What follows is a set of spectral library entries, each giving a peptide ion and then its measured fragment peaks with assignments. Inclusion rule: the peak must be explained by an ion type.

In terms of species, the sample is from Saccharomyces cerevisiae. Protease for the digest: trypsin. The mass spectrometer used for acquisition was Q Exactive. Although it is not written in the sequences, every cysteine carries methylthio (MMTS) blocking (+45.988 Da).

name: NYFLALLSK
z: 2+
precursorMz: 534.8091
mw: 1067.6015
peakList:
  84.081: 19  # imm. K-NH3
  86.097: 100  # imm. L/I
  120.080: 45  # imm. F
  129.102: 22  # y1-H2O
  136.075: 56  # imm. Y
  147.112: 16  # y1
  185.128: 7  # int(LA)
  233.163: 5  # int(FL-CO)
  234.144: 21  # y2
  250.117: 93  # a2
  261.159: 8  # int(FL)
  278.113: 16  # b2
  298.211: 17  # int(LAL)
  332.196: 20  # int(FLA)
  347.227: 20  # y3
  425.179: 14  # b3
  445.279: 14  # int(FLAL)
  460.310: 8  # y4
  531.346: 27  # y5
  644.427: 25  # y6
  791.499: 33  # y7
Conf.: 99%

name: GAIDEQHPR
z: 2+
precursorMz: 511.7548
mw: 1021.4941
peakList:
  86.097: 100  # imm. L/I
  101.071: 11  # a2
  129.066: 5  # b2
  175.119: 8  # y1
  272.172: 37  # y2
  409.229: 11  # y3
  537.288: 7  # y4
  666.327: 19  # y5
  781.357: 47  # y6
Conf.: 99%

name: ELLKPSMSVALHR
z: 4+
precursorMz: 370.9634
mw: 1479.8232
peakList:
  104.053: 19  # imm. M
  110.072: 12  # imm. H
  156.593: 7  # y2++
  158.093: 3  # y1-NH3
  175.119: 43  # y1
  215.138: 13  # a2
  225.123: 4  # b2-H2O
  248.653: 8  # y4++
  258.144: 3  # int(SVA)
  295.150: 8  # y2-NH3
  298.120: 4  # int(PSM-H2O)
  312.177: 36  # y2
  316.132: 3  # int(PSM)
  341.702: 3  # y6++
  403.163: 8  # int(PSMS)
  425.261: 40  # y3
  479.272: 3  # y4-NH3
  496.298: 100  # y4
  499.266: 16  # y9++
  502.233: 3  # int(PSMSV)
  595.366: 20  # y5
  650.390: 3  # b6-H2O
  682.398: 42  # y6
  813.440: 24  # y7
  882.461: 4  # y8-H2O
  900.472: 24  # y8
Conf.: 99%

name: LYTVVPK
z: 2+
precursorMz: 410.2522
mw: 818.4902
peakList:
  70.066: 9  # imm. P
  72.081: 17  # imm. V
  74.060: 1  # imm. T
  84.081: 9  # imm. K-NH3
  86.097: 100  # imm. L/I
  101.107: 1  # imm. K
  129.102: 13  # y1-H2O
  130.086: 2  # y1-NH3
  136.075: 47  # imm. Y
  147.112: 9  # y1
  173.128: 4  # int(TV-CO)
  201.123: 8  # int(TV)
  226.154: 9  # y2-H2O
  244.165: 58  # y2
  249.159: 31  # a2
  265.118: 2  # int(YT)
  277.153: 5  # b2
  300.190: 3  # int(TVV)
  343.233: 9  # y3
  344.706: 1  # y6-H2O++
  346.176: 6  # int(YTV-H2O)
  360.191: 1  # b3-H2O
  364.185: 3  # int(YTV)
  442.301: 1  # y4
  543.348: 13  # y5
  688.396: 3  # y6-H2O
Conf.: 98%

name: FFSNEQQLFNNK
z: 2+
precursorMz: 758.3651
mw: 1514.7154
peakList:
  120.080: 100  # imm. F
  129.102: 22  # y1-H2O
  130.086: 10  # y1-NH3
  147.112: 18  # y1
  261.155: 13  # y2
  267.147: 54  # a2
  295.142: 15  # b2
  358.172: 3  # y3-NH3
  375.194: 19  # y3
  522.265: 25  # y4
  635.349: 14  # y5
  763.407: 11  # y6
  1204.554: 4  # y10-NH3
  1221.583: 20  # y10
Conf.: 99%